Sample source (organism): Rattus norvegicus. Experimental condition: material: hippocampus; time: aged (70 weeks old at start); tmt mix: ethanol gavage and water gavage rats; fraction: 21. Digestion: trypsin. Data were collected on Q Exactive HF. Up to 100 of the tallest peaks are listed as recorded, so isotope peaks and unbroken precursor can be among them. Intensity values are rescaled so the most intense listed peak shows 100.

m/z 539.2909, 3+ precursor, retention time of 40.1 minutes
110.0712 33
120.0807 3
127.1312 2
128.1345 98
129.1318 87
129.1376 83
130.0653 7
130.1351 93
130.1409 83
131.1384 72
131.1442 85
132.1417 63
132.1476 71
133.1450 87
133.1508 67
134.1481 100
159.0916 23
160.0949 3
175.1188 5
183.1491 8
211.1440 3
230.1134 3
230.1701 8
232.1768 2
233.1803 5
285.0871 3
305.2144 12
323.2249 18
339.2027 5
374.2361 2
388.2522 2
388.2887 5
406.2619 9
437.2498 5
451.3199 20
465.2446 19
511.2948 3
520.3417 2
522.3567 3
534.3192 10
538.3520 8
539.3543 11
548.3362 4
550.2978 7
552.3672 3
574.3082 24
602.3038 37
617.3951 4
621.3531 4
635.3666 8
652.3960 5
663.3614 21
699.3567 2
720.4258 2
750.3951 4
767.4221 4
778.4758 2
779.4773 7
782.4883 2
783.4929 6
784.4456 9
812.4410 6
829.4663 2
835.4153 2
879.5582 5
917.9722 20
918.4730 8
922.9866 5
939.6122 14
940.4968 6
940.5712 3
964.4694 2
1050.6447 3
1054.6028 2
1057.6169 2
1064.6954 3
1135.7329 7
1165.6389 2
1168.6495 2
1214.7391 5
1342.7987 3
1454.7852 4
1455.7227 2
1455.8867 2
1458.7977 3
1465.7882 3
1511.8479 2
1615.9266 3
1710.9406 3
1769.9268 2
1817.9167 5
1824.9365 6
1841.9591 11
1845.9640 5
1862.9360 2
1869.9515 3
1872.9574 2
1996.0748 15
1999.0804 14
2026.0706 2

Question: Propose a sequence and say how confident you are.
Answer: [+304.2071]-TQEWDNSK[+304.2071]
Confidence: confident, 99%

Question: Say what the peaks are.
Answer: 134.1481 (tag reporter), 128.1345 (tag reporter), 130.1351 (tag reporter), 129.1318 (tag reporter), 133.1450 (tag reporter), 131.1442 (tag reporter), 129.1376 (tag reporter), 130.1409 (tag reporter), 131.1384 (tag reporter), 132.1476 (tag reporter), 133.1508 (tag reporter), 132.1417 (tag reporter), 159.0916 (imm. W), 663.3614 (b3), 451.3199 (y1), 305.2144 (cleaved tag), 534.3192 (b2), 406.2619 (b1), 635.3666 (a3), 652.3960 (y3), 767.4221 (y4), 750.3951 (y4-NH3), 160.0949 (imm. W 13C), 520.3417 (y2-H2O), 964.4694 (b5), 127.1312 (tag reporter)